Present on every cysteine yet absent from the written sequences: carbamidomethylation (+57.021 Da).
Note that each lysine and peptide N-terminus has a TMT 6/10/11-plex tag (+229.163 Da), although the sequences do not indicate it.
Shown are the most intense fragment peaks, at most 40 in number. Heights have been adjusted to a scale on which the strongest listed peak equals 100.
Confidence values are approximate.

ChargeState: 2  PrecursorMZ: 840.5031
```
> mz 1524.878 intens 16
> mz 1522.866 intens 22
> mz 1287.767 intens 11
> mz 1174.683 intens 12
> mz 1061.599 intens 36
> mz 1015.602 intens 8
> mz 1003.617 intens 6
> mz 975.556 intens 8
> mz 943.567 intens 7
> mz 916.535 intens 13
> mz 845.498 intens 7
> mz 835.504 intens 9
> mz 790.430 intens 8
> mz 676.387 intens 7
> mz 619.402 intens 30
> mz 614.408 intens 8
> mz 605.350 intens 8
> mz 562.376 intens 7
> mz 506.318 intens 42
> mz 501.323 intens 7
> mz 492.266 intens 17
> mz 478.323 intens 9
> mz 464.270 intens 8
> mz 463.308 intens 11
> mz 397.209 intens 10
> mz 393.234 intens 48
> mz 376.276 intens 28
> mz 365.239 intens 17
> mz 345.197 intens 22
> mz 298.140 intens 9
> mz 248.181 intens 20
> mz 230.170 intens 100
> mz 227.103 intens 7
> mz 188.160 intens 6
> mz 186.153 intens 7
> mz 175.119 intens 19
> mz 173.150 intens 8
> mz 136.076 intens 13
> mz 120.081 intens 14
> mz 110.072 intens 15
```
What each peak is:
  175.119 y1
  835.504 y7
  1061.599 y9
  1174.683 y10
  1287.767 y11
  393.234 b1
  506.318 b2
  619.402 b3
  845.498 b5
  916.535 b6
  1015.602 b7
  365.239 a1
  478.323 a2
  227.103 int. PE
  298.140 int. PEA
  397.209 int. PEAV
  136.076 Y immonium
  230.170 whole tag
Match: YLLPEAVITYIR
Estimated probability: 99%
Molecular formula: C78[13C]4H131N16[15N]O20 | Monoisotopic mass: 1678.9861 Da | Explained intensity: 61% | Cleavages seen: 7 of 11 | From protein: Nicotinamide/nicotinic acid mononucleotide adenylyltransferase 3 (Nmnat3, Q99JR6) | Protein positions: 216-227 | Taxon: Mus musculus | Neutral mass: 1678.992 Da | Order not fixed by the main ion series: P4-E5, I8-I11
Further peaks fit a co-eluting peptide: DFLAGGIAAAVSK, charge 2, m/z 839.50; its peaks: y1 376.276, y2 463.308, b2 492.266, y3 562.376, b3 605.350, b4 676.387, b6 790.430

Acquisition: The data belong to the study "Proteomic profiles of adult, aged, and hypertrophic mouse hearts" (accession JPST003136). Organism: Mus musculus. Experimental condition: strain: C57BL/6J; material: heart left ventricle. Proteins were proteolysed with trypsin. Setup: Q Exactive, HCD.